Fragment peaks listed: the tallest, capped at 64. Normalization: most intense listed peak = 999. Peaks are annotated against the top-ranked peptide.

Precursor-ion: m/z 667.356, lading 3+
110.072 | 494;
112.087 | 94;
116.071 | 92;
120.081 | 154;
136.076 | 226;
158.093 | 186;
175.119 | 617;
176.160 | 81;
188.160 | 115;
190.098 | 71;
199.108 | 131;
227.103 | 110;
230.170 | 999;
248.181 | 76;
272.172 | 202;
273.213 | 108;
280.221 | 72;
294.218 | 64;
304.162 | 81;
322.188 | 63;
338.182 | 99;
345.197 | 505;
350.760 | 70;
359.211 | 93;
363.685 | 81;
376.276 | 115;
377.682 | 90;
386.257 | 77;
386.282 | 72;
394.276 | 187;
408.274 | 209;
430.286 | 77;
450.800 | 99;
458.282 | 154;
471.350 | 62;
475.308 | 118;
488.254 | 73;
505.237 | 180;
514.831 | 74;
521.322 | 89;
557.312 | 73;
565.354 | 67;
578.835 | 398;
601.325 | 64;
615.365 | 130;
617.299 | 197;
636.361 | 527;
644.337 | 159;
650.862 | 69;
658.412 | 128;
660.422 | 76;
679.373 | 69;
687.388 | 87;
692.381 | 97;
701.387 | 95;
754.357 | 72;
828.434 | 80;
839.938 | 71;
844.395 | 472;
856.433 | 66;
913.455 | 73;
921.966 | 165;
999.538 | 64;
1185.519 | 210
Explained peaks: 175.12: y1 | 322.19: y2 | 844.40: y7 | 1185.52: y10 | 828.43: y12^2 | 345.20: b1 | 458.28: b2 | 408.27: b3^2 | 521.32: b5^2 | 578.84: b6^2 | 650.86: b8^2 | 701.39: b9^2 | 839.94: b11^2 | 158.09: y1-17 | 692.38: b9-18^2 | 430.29: a2 | 112.09: imm. R-17 | 120.08: imm. F | 136.08: imm. Y | 230.17: intact tag
Proposed peptides:
1) (tmt)-DLK(tmt)PEDSGTYNFR	high
PTMs: a TMT 6/10/11-plex tag on the N-terminus and a TMT 6/10/11-plex tag on K3
Theoretical neutral mass: 1999.0417 Da
Intensity explained: 48%
Bond coverage: 9 of 12
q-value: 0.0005
Neutral mass: 1999.046 Da

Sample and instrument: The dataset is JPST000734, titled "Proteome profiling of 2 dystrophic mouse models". The sample under study is from Mus musculus. Sample conditions: strain: C57BL/6 background; material: tibialis anterior muscle; health: mixed: healthy and Duchenne muscular dystrophy models; multiplexed genotypes: wild type, mdx, mdx52 (3 mice each); fraction: IEF fraction 45. Proteins were cut into peptides with trypsin. Acquisition details: instrument Q Exactive, fragmentation HCD.